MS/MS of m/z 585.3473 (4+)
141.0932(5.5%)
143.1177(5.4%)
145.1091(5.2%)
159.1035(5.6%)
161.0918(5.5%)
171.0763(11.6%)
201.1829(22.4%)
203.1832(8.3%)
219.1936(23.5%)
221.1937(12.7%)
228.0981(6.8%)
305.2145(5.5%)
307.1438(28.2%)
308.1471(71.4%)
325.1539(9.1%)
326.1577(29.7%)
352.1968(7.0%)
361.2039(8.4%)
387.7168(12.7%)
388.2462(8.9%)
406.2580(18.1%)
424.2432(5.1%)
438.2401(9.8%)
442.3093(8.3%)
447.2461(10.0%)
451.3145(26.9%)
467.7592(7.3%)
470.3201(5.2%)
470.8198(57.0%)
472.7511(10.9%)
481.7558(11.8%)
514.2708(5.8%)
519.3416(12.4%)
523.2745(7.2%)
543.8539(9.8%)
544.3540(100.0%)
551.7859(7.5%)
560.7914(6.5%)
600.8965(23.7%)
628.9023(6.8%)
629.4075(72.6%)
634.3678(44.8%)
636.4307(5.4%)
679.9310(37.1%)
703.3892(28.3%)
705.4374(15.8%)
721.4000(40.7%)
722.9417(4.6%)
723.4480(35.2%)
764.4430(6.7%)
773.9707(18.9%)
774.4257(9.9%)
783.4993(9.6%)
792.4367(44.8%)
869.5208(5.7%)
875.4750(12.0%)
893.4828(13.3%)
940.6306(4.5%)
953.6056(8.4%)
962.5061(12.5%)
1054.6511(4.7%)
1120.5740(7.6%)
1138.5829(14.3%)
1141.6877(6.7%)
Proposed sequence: (+304.21)-TLDSATSTGIFGK(+304.21)K(+304.21) (prob. 0.99)
Mods: an iTRAQ 8-plex tag on the N-terminus, an iTRAQ 8-plex tag on K13 and an iTRAQ 8-plex tag on K14
Calculated mass: 2337.3672 Da
Error: -3.0 ppm
Intensity explained: 59%
Peak annotations: y(4)^2 (544.3540); y(6)^2 (629.4075); y(3)^2 (470.8198); b(3) (634.3678); b(5) (792.4367); b(4) (721.4000); y(7)^2 (679.9310); y(8)^2 (723.4480); b(4)-H2O (703.3892); y(1) (451.3145); y(5)^2 (600.8965); y(9)^2 (773.9707); b(1) (406.2580); b(9) (1138.5829); b(6) (893.4828); b(7)-H2O (962.5061); b(2) (519.3416); b(6)-H2O (875.4750); b(5)-H2O (774.4257); y(2)^2 (442.3093); b(9)-H2O (1120.5740); a(5) (764.4430); tag ion (305.2145); y(3) (940.6306)

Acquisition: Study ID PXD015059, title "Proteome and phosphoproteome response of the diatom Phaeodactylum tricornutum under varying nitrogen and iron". Organism: Phaeodactylum tricornutum. Recorded for this sample: material: cells; fraction: fraction 4. The spectra were recorded on LTQ Orbitrap Velos.